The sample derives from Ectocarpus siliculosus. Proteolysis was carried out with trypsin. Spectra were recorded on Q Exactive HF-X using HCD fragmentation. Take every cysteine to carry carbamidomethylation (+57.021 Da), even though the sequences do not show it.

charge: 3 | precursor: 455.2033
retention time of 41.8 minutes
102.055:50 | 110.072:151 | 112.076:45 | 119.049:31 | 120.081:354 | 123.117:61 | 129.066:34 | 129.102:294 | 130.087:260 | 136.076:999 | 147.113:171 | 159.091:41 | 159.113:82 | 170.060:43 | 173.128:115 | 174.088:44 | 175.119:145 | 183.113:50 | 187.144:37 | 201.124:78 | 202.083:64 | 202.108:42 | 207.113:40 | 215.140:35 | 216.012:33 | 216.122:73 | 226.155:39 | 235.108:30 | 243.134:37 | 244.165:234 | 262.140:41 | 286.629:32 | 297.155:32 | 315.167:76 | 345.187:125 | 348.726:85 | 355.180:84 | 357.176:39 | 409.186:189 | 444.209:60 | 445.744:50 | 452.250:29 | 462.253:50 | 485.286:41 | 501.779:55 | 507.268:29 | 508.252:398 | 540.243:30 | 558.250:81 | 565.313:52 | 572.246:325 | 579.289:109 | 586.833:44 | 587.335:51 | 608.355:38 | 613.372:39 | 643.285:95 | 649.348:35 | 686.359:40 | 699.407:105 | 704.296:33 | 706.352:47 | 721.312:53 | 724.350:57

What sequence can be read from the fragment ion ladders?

The precursor ion (m/z 455.2033, charge 3+) has a neutral mass of 1362.588 Da.

The y series goes from the C-terminus, and its starting value is water plus a proton (19.018):
y1 175.119: +156.101 = R
y3 409.186: +234.067 = a gap, perhaps M(+15.99) + S
y4 572.246: +163.060 = Y
y5 643.285: +71.039 = A
Step from the last y ion to MH+: 720.31 = a gap (residues unknown)

b fragments, read from the N-terminus, starting with one proton (1.007):
b2 202.083: +201.076 = a gap, perhaps N + S
b3 315.167: +113.084 = L/I
b4 444.209: +129.042 = E
b5 558.250: +114.041 = N
b6 721.312: +163.062 = Y

Reading, N- to C-terminus: {201.076}LENYAY{234.067}R (unresolved stretches are given as masses). Read L as L or I.

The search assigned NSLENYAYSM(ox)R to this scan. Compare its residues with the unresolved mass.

NS weighs 201.075, for the gap of 201.076.
SM(ox) weighs 234.067, for the gap of 234.067.
The peptide's calculated mass is 1362.587 Da.

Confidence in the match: very strong, 99%
Fragment ions:
102.06 → imm E
136.08 → imm Y
174.09 → a2
175.12 → y1
202.08 → b2
286.63 → y4(2+)
297.16 → b3-H2O
315.17 → b3
345.19 → y3-CH4SO
357.18 → int. LEN
409.19 → y3
444.21 → b4
508.25 → y4-CH4SO
540.24 → b5-H2O
558.25 → b5
572.25 → y4
579.29 → y5-CH4SO
643.29 → y5
704.30 → b6-NH3
721.31 → b6